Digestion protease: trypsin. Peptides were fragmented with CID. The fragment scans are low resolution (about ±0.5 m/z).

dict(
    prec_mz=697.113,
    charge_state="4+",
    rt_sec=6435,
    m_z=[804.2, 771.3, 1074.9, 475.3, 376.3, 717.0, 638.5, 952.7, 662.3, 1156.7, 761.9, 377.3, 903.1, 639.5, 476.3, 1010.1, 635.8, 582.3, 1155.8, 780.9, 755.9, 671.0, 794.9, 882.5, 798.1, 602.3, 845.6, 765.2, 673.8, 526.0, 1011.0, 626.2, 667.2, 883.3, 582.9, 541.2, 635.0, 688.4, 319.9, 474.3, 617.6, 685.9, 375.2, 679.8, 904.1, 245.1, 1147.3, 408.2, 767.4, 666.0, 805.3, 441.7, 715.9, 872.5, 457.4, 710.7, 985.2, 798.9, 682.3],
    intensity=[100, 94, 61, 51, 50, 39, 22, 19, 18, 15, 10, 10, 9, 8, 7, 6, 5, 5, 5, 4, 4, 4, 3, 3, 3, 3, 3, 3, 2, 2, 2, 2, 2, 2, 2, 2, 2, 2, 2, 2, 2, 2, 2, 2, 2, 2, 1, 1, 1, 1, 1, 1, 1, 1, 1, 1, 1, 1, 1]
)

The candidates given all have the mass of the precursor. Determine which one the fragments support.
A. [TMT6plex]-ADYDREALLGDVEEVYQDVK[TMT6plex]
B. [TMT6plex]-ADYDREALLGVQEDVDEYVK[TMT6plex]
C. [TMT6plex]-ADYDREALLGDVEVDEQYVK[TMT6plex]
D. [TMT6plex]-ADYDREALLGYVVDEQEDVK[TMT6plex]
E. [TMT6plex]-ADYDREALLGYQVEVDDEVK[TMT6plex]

[TMT6plex]-ADYDREALLGVQEDVDEYVK[TMT6plex], option B. The b and y ion matches total 11 for A, 19 for B, 11 for C, 9 for D and 8 for E.

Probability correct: 99%
Fragment ions: {"y1": 376.3, "y1 M+1": 377.3, "y2": 475.3, "y2 M+1": 476.3, "b7++": 526.0, "b8++": 582.3, "y3": 638.5, "y3 M+1": 639.5, "b10++": 667.2, "b11++": 717.0, "b12++": 780.9, "b13++": 845.6, "y5": 882.5, "y5 M+1": 883.3, "b14++": 903.1, "b15++": 952.7, "b16++": 1010.1, "b17++": 1074.9}